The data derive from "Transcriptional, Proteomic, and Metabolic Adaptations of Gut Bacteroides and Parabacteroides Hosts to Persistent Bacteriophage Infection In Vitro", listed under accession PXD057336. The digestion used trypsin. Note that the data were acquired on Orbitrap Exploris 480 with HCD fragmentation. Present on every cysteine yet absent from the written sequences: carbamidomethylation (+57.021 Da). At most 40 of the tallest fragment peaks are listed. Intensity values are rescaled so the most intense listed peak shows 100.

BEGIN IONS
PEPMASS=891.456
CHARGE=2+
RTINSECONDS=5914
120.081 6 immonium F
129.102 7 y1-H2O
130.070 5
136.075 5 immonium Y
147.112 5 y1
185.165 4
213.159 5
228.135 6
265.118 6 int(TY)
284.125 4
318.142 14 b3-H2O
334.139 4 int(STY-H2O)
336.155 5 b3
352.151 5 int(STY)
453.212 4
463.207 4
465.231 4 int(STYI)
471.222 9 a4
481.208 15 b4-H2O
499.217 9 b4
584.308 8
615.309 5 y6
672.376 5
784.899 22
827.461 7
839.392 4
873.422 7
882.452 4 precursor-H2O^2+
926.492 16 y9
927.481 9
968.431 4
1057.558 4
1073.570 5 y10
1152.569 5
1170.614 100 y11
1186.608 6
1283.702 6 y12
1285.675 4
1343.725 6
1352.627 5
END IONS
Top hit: FSTYIPFPTIAADNPK - strong
Modified residues: none | Matched intensity: 64% | Backbone bonds with an ion: 7 of 15 | Order taken from the database: F1-T3, P8-I10, A11-P15